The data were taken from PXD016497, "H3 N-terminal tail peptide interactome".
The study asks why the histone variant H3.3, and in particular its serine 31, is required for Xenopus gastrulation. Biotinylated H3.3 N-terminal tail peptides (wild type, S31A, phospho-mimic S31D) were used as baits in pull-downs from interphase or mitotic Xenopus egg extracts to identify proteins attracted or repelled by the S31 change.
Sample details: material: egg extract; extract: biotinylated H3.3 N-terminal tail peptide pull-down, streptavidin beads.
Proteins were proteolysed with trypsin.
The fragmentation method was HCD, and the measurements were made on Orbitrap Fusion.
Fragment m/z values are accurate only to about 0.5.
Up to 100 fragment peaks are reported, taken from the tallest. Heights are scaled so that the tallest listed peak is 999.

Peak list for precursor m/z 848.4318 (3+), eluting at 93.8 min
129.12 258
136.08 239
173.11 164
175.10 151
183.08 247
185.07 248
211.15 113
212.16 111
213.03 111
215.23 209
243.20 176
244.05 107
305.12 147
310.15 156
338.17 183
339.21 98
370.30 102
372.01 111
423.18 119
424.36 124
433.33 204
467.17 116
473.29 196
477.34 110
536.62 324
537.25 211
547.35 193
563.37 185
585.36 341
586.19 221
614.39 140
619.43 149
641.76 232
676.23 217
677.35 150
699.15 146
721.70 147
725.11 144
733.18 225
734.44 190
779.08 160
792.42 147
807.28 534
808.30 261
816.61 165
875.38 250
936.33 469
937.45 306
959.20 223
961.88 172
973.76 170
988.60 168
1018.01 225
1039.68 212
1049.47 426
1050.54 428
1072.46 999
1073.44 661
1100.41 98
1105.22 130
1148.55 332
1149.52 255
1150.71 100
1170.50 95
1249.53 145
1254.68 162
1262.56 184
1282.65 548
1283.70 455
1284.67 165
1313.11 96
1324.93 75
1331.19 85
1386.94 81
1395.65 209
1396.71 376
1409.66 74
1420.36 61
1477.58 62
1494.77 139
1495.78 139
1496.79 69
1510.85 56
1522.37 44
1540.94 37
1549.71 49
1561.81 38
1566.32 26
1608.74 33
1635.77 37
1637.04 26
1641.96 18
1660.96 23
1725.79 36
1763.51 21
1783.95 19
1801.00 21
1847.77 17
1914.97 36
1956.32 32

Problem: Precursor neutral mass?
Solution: Evaluating 3 × (m/z − 1.00728) gives 2542.274 Da.

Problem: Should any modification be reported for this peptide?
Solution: Yes: cyclisation to pyroglutamate on the N-terminus.

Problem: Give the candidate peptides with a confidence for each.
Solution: [Gln->pyro-Glu]-QLIEEHPNQPLLVLEMENGASAK (prob. 99%)

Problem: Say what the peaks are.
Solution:
m/z 305.12: y3
m/z 433.33: y5
m/z 547.35: y6
m/z 676.23: y7
m/z 807.28: y8
m/z 936.33: y9
m/z 1049.47: y10
m/z 1148.55: y11
m/z 338.17: b3
m/z 467.17: b4
m/z 733.18: b6
m/z 1072.46: b9
m/z 536.62: b9^2
m/z 585.36: b10^2
m/z 1282.65: b11
m/z 641.76: b11^2
m/z 1395.65: b12
m/z 1494.77: b13
m/z 129.12: y1-18
m/z 310.15: a3
m/z 808.30: y8 isotope
m/z 937.45: y9 isotope
m/z 1073.44: b9 isotope
m/z 1149.52: y11 isotope
m/z 1283.70: b11 isotope
m/z 1495.78: b13 isotope

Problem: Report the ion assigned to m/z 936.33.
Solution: At m/z 936.33: y9, corresponding to the last 9 residues (EMENGASAK), charge 1+.

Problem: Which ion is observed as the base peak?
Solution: The ion b9 gives the peak at m/z 1072.46; it corresponds to the first 9 residues (QLIEEHPNQ), charge 1+.

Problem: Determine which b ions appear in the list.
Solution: b3, b4, b6, b9, b10, b11, b12 and b13.

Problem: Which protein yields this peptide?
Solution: Alanine--tRNA ligase (LOC100158432, B1WBD3), residues 847 to 869; number of other genes with the same peptide: 1.